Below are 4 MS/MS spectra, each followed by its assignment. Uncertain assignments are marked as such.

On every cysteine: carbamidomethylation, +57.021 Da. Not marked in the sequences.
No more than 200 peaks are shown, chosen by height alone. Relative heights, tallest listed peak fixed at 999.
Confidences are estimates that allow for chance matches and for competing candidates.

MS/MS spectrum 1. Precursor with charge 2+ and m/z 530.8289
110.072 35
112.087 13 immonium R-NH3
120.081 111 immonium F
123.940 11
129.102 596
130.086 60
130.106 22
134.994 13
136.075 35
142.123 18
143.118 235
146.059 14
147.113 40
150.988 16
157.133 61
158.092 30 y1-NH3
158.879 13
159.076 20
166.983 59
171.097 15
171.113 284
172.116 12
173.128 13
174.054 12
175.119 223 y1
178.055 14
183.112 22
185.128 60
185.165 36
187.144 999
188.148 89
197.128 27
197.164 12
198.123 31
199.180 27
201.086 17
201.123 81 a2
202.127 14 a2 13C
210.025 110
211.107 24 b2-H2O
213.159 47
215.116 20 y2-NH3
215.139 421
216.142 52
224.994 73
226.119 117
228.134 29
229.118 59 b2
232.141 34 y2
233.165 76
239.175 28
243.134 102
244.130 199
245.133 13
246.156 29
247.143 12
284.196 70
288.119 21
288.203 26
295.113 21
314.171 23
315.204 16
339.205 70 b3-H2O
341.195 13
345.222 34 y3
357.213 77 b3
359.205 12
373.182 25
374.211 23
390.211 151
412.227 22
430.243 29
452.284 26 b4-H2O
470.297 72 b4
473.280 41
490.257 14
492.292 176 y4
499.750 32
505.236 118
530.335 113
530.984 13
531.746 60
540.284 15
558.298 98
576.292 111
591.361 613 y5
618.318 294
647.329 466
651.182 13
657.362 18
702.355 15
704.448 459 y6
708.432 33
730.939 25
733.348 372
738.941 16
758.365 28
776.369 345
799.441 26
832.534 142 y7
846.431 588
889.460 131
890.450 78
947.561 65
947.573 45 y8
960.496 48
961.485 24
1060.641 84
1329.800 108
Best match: IN(deam)KIVFIGR [fairly confident]

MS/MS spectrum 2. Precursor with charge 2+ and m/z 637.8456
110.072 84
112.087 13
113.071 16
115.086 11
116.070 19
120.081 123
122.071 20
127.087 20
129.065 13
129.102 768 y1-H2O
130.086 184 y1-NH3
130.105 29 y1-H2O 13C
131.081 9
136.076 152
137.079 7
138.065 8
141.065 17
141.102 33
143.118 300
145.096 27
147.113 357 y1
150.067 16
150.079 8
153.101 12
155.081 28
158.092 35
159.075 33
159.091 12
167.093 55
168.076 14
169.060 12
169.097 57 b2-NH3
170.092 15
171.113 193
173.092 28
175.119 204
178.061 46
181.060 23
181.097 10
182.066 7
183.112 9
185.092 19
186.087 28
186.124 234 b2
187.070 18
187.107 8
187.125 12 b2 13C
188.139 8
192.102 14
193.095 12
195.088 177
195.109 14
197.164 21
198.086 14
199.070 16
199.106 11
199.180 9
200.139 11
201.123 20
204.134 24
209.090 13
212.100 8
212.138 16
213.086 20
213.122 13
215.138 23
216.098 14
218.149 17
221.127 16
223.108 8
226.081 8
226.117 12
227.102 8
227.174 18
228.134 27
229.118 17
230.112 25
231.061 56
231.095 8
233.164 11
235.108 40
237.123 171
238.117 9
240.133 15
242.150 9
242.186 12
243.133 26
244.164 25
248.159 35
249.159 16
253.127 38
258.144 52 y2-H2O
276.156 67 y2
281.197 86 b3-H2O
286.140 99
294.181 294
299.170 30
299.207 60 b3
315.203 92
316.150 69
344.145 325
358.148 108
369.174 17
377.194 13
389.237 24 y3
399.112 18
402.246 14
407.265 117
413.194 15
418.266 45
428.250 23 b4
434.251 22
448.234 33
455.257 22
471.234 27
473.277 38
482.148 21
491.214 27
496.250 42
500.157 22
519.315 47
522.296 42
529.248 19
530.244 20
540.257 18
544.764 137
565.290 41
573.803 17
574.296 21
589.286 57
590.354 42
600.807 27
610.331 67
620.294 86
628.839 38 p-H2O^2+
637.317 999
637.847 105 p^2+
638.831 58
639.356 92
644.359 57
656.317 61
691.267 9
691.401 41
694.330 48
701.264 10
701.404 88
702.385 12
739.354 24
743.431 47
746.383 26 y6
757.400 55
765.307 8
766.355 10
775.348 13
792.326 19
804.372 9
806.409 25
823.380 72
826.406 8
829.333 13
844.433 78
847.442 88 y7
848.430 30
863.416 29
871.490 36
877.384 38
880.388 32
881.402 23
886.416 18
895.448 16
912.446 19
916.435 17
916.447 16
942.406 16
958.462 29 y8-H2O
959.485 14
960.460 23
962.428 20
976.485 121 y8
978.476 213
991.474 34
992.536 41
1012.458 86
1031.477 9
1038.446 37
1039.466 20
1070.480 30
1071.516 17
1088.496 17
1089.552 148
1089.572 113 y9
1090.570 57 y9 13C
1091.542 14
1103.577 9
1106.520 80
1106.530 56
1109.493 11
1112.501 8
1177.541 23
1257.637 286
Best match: GKLETES(fo)LLEK [leaning]; GKLET(fo)ESLLEK [doubtful]
Same sequence; the site is what is uncertain.

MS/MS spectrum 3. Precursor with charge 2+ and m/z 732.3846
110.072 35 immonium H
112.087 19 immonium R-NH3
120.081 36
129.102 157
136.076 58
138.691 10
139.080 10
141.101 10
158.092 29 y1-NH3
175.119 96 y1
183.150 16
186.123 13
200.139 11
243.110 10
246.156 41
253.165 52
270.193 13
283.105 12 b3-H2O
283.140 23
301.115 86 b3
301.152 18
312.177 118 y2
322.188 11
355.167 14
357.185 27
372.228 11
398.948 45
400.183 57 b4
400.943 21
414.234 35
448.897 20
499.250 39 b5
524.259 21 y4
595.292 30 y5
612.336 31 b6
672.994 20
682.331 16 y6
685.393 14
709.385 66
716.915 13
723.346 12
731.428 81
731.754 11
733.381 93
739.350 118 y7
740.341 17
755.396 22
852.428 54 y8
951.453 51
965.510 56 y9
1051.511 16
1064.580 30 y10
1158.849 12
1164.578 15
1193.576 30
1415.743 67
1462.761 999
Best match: N(deam)GQVVLLGSAPDHR [fairly confident]; NGQ(deam)VVLLGSAPDHR [doubtful]
Same sequence; the site is what is uncertain.

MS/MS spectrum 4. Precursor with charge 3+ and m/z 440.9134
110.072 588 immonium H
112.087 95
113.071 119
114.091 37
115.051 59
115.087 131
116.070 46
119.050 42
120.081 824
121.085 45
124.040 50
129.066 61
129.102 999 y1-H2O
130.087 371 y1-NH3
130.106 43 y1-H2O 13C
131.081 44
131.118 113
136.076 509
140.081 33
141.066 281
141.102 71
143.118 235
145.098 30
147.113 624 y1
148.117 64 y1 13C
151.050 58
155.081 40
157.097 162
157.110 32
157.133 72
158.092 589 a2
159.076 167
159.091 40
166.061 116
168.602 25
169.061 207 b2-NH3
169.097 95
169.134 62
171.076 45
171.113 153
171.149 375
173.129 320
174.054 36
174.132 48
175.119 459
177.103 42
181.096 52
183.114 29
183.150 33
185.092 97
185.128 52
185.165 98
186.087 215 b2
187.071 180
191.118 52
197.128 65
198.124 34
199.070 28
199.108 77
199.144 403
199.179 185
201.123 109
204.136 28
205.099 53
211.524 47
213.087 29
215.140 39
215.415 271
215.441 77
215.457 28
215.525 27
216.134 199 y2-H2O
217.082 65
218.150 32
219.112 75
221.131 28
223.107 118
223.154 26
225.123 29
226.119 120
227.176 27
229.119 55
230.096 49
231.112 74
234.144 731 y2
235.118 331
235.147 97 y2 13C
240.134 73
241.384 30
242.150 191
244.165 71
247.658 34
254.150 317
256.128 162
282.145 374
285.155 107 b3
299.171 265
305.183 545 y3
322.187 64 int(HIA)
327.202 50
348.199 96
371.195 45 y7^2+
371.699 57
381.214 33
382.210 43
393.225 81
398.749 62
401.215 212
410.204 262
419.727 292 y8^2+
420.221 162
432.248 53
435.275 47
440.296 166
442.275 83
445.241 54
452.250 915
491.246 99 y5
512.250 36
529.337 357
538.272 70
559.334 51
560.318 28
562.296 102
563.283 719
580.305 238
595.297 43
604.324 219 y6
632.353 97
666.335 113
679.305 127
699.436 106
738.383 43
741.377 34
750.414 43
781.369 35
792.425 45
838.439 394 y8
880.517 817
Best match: NAVVVPHIAS(fo)ASK [fairly confident]

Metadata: Derived from Brachypodium distachyon. The digestion used trypsin. The mass spectrometer was Q Exactive HF. Multiply charged fragments may be listed at their singly charged m/z, since the data were charge-deconvoluted.